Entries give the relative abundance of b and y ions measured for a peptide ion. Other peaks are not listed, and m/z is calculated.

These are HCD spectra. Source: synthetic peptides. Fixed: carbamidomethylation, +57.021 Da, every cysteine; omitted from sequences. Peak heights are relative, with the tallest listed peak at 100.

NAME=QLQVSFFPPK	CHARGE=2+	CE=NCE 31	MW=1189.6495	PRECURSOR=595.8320
341.218(100) (y(3))
722.387(36) (y(6))
821.456(24) (y(7))
949.514(22) (y(8))
244.166(19) (y(2))
242.150(11) (b(2))
488.287(10) (y(4))
370.208(6) (b(3))
147.113(5) (y(1))
635.355(5) (y(5))
1062.598(3) (y(9))
469.277(1) (b(4))
850.446(1) (b(7))
318.181(1) (y(5)²⁺)
//

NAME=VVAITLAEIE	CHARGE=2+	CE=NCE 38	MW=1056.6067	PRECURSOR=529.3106
148.060(100) (y(1))
668.434(56) (b(7))
261.145(46) (y(2))
270.181(37) (b(3))
199.144(30) (b(2))
484.313(15) (b(5))
597.397(9) (b(6))
383.265(8) (b(4))
797.477(2) (b(8))
//

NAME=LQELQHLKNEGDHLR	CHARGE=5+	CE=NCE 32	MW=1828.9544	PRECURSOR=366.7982
425.262(100) (y(3))
288.203(83) (y(2))
840.396(76) (y(7))
597.310(74) (y(5))
213.135(68) (y(3)²⁺)
175.119(60) (y(1))
726.353(43) (y(6))
406.883(39) (y(10)³⁺)
484.749(35) (y(8)²⁺)
540.289(28) (y(4))
242.150(24) (b(2))
299.159(23) (y(5)²⁺)
968.491(19) (y(8))
541.291(19) (y(9)²⁺)
609.821(17) (y(10)²⁺)
361.196(15) (y(9)³⁺)
270.648(14) (y(4)²⁺)
420.702(12) (y(7)²⁺)
371.193(11) (b(3))
363.680(3) (y(6)²⁺)
1081.575(3) (y(9))
487.264(3) (y(12)³⁺)
//

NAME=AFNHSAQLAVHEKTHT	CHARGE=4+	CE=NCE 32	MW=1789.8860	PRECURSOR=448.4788
376.688(100) (y(6)²⁺)
752.369(80) (y(6))
615.310(72) (y(5))
661.347(43) (y(12)²⁺)
518.283(39) (y(9)²⁺)
461.741(36) (y(8)²⁺)
257.124(35) (y(2))
486.920(35) (y(13)³⁺)
851.437(27) (y(7))
426.222(26) (y(7)²⁺)
486.267(26) (y(4))
628.284(24) (b(6))
557.247(23) (b(5))
922.474(22) (y(8))
120.066(21) (y(1))
756.342(19) (b(7))
219.113(18) (b(2))
358.172(18) (y(3))
573.957(16) (y(15)³⁺)
524.934(13) (y(14)³⁺)
869.426(12) (b(8))
617.831(11) (y(11)²⁺)
729.876(11) (y(13)²⁺)
470.215(5) (b(4))
582.312(4) (y(10)²⁺)
441.233(4) (y(12)³⁺)
129.066(3) (y(2)²⁺)
940.464(3) (b(9))
314.646(3) (b(6)²⁺)
1035.558(3) (y(9))
//

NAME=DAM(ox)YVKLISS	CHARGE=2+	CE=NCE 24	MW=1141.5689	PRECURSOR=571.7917
193.082(100) (y(2))
950.502(73) (b(8))
837.417(51) (b(7))
478.760(45) (y(8)²⁺)
809.477(44) (y(7))
334.107(41) (b(3))
596.238(29) (b(5))
547.345(29) (y(5))
646.413(26) (y(6))
519.270(22) (b(9)²⁺)
497.170(19) (b(4))
106.050(16) (y(1))
1037.534(13) (b(9))
187.071(9) (b(2))
419.212(8) (b(7)²⁺)
956.512(8) (y(8))
475.754(8) (b(8)²⁺)
306.166(6) (y(3))
724.333(5) (b(6))
514.278(4) (y(9)²⁺)
362.670(2) (b(6)²⁺)
//

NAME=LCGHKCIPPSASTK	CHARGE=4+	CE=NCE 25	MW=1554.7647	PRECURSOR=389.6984
335.193(100) (y(3))
493.262(89) (y(5))
483.736(83) (b(8)²⁺)
406.230(72) (y(4))
147.113(55) (y(1))
322.826(51) (b(8)³⁺)
590.314(48) (y(6))
378.668(46) (b(6)²⁺)
435.210(40) (b(7)²⁺)
756.328(27) (b(6))
248.160(25) (y(2))
384.188(22) (b(10)³⁺)
869.412(18) (b(7))
481.567(17) (y(13)³⁺)
344.187(13) (y(7)²⁺)
596.297(10) (b(5))
274.122(9) (b(2))
203.618(8) (y(4)²⁺)
355.177(8) (b(9)³⁺)
687.367(7) (y(7))
298.652(7) (b(5)²⁺)
532.262(6) (b(9)²⁺)
//

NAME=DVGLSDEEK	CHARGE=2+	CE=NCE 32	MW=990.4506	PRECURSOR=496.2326
777.362(100) (y(7))
607.257(30) (y(5))
215.103(28) (b(2))
272.124(17) (b(3))
276.155(9) (y(2))
720.341(7) (y(6))
405.198(5) (y(3))
520.225(5) (y(4))
147.113(3) (y(1))
385.208(1) (b(4))
360.674(1) (y(6)²⁺)
438.719(1) (y(8)²⁺)
876.431(1) (y(8))
//

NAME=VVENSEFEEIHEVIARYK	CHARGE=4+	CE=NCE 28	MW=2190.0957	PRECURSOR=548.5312
767.407(100) (y(12)²⁺)
693.872(53) (y(11)²⁺)
199.144(31) (b(2))
875.444(30) (y(14)²⁺)
629.351(26) (y(10)²⁺)
932.465(19) (y(15)²⁺)
831.928(19) (y(13)²⁺)
508.288(16) (y(8)²⁺)
564.830(14) (y(9)²⁺)
511.940(12) (y(12)³⁺)
537.314(11) (y(4))
147.113(9) (y(1))
878.509(9) (y(7))
650.398(8) (y(5))
583.965(7) (y(14)³⁺)
996.987(5) (y(16)²⁺)
529.262(5) (b(5))
1015.568(5) (y(8))
328.187(4) (b(3))
442.230(4) (b(4))
621.979(3) (y(15)³⁺)
698.016(2) (y(17)³⁺)
310.176(2) (y(2))
439.758(2) (y(7)²⁺)
//